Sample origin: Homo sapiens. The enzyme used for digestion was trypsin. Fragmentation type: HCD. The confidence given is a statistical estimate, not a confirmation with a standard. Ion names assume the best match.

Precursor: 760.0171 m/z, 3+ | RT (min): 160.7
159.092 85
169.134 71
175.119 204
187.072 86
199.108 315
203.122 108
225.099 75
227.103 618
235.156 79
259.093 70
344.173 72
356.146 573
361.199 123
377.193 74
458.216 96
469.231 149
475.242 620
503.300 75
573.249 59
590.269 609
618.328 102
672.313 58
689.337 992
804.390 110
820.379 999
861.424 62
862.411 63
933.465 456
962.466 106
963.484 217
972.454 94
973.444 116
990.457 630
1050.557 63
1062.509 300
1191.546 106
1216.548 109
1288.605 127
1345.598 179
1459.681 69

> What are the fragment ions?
[(175.119, "y1"), (361.199, "y2"), (475.242, "y3"), (590.269, "y4"), (689.337, "y5"), (820.379, "y6"), (933.465, "y7"), (1062.509, "y8"), (1191.546, "y9"), (1288.605, "y10"), (503.300, "b4"), (618.328, "b5"), (804.390, "b7"), (990.457, "b9"), (1216.548, "b11"), (1345.598, "b12"), (344.173, "y2-NH3"), (458.216, "y3-NH3"), (573.249, "y4-NH3"), (672.313, "y5-NH3"), (972.454, "b9-H2O"), (962.466, "a9"), (187.072, "int. GE"), (199.108, "int. EP-CO"), (227.103, "int. EP"), (259.093, "int. EE"), (356.146, "int. EPE"), (469.231, "int. PEEL"), (159.092, "imm W")]

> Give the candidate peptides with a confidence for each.
KLNFN[Deamidated]GEGEPEELMVDNWR 85%

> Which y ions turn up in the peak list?
y1, y2, y3, y4, y5, y6, y7, y8, y9 and y10.

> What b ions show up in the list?
b4, b5, b7, b9, b11 and b12.

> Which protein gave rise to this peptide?
Carbonic anhydrase 2 (CA2, P00918), residues 227 to 245.